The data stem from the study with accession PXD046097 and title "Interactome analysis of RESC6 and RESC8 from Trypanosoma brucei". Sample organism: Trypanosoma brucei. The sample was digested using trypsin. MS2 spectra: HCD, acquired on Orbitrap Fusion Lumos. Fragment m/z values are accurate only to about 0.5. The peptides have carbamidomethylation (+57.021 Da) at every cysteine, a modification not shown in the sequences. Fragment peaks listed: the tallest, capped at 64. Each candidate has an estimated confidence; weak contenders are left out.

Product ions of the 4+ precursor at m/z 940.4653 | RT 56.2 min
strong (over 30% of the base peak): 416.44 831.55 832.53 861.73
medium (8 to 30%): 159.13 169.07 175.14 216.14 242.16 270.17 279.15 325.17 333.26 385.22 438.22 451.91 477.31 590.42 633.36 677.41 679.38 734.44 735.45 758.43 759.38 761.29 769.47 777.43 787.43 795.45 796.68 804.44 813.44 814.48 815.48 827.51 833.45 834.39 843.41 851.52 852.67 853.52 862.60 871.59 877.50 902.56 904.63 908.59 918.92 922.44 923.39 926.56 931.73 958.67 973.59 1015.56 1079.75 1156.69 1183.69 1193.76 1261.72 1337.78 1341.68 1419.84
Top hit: SKPLASTSVVADFGLQEICEAHNESDAAPGSLSSGAR
Confidence in the match: 0.90
Mods: only the fixed ones; Elemental formula: C157H252N46O59S; Monoisotopic mass: 3757.7853 Da; Error: +12.4 ppm; Share of listed intensity explained: 40%; Cleavages seen: 13 of 36; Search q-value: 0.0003; Protein match: Uncharacterized protein (30M24.175, Q586S4); Measured neutral mass: 3757.832 Da
Explained peaks: 175.14 [y1]; 216.14 [b2]; 416.44 [y9^2]; 451.91 [y10^2]; 477.31 [y5]; 590.42 [y6]; 677.41 [y7]; 734.44 [y8]; 735.45 [y8 iso1]; 831.55 [y9]; 832.53 [y9 iso1]; 871.59 [b9]; 902.56 [y10]; 922.44 [b18^2]; 958.67 [y19^2]; 973.59 [y11]; 1079.75 [y21^2]; 1156.69 [b12]